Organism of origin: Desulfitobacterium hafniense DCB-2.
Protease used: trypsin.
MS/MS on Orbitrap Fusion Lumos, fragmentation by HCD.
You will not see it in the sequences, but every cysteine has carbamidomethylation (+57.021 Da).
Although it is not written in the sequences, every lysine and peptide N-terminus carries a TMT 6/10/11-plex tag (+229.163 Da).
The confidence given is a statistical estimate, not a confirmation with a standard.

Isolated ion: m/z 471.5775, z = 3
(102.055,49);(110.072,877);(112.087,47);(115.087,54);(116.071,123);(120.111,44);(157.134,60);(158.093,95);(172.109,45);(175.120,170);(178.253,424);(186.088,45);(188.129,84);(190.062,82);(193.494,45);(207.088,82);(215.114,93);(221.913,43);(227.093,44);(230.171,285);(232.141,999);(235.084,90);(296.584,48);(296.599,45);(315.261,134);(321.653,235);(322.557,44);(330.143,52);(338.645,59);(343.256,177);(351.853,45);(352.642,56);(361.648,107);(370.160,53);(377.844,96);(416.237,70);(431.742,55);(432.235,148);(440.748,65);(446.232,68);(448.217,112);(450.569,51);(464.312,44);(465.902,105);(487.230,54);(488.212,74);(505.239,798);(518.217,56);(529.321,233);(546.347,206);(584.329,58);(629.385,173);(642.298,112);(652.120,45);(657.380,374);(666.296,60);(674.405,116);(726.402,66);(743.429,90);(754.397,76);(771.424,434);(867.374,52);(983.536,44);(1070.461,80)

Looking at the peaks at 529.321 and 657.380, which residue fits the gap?
gap=128.059; residue=glutamine (Q); residue mass=128.059

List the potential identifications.
IEGQNHGTN(+0.98)GR [0.99]

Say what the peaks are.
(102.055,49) [immonium E];(110.072,877) [immonium H];(112.087,47) [immonium R-NH3];(115.087,54) [?];(116.071,123) [?];(120.111,44) [?];(157.134,60) [?];(158.093,95) [y1-NH3];(172.109,45) [?];(175.120,170) [y1];(178.253,424) [?];(186.088,45) [int GQ];(188.129,84) [?];(190.062,82) [?];(193.494,45) [?];(207.088,82) [?];(215.114,93) [y2-NH3];(221.913,43) [?];(227.093,44) [?];(230.171,285) [tag ion];(232.141,999) [y2];(235.084,90) [?];(296.584,48) [?];(296.599,45) [?];(315.261,134) [a1];(321.653,235) [y6²⁺];(322.557,44) [?];(330.143,52) [y3-NH3];(338.645,59) [?];(343.256,177) [b1];(351.853,45) [?];(352.642,56) [?];(361.648,107) [?];(370.160,53) [y7-NH3²⁺];(377.844,96) [?];(416.237,70) [?];(431.742,55) [?];(432.235,148) [?];(440.748,65) [?];(446.232,68) [b6-NH3²⁺];(448.217,112) [y4];(450.569,51) [?];(464.312,44) [?];(465.902,105) [prec-NH3³⁺];(487.230,54) [y5-H2O];(488.212,74) [y5-NH3];(505.239,798) [y5];(518.217,56) [?];(529.321,233) [b3];(546.347,206) [?];(584.329,58) [?];(629.385,173) [a4];(642.298,112) [y6];(652.120,45) [?];(657.380,374) [b4];(666.296,60) [?];(674.405,116) [?];(726.402,66) [?];(743.429,90) [a5];(754.397,76) [b5-NH3];(771.424,434) [b5];(867.374,52) [y8-NH3];(983.536,44) [?];(1070.461,80) [y10]

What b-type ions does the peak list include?
b1, b3, b4 and b5.